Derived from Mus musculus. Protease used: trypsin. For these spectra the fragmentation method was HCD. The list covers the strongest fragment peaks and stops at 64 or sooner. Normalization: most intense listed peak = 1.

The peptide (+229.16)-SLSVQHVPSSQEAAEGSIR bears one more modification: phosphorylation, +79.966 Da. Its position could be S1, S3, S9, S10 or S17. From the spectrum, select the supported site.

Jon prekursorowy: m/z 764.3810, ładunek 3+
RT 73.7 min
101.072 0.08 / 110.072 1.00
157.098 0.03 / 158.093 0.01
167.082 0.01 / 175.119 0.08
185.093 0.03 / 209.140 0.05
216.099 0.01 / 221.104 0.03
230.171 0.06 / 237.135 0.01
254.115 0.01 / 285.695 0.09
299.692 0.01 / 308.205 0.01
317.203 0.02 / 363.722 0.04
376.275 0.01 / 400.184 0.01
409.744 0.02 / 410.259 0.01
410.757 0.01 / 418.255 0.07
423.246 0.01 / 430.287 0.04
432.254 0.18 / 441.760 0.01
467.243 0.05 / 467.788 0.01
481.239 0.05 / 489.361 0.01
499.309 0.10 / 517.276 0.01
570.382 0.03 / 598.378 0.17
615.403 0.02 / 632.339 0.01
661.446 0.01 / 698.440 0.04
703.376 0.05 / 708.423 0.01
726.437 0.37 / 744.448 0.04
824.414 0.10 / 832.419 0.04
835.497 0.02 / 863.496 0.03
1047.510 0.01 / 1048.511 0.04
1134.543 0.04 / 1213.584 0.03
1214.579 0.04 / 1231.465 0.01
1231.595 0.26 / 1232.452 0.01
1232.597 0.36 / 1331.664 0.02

It is S3, and not S1, that fits b1 at 317.203 and b2 at 430.287. Supporting ion data: b6^2+ at 481.239, b5 at 824.414 and y12 at 1231.595. Fit: S3, not S9. Checked against b6^2+ at 481.239, b5 at 824.414 and y12 at 1231.595: S3 fits, no fit for S10. The site is S3, and the peptide is written (+229.16)-SLS(+79.97)VQHVPSSQEAAEGSIR.

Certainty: 99%
Interpreted peaks: 101.072 = Imm-Q, 110.072 = Imm-H, 157.098 = PS-28 internal, 158.093 = y1-17, 167.082 = PS-18 internal, 175.119 = y1, 185.093 = PS internal, 209.140 = HV-28 internal, 216.099 = SQ internal, 230.171 = whole tag, 237.135 = HV internal, 317.203 = b1, 400.184 = PSSQ internal, 430.287 = b2, 432.254 = y4, 481.239 = b6^2+, 499.309 = b3-98, 598.378 = b4-98, 632.339 = y6, 703.376 = y7, 726.437 = b5-98, 824.414 = b5, 832.419 = y8, 863.496 = b6-98, 1047.510 = y10, 1134.543 = y11, 1213.584 = y12-18, 1214.579 = y12-17, 1231.595 = y12, 1232.597 = y12 isotope, 1331.664 = b10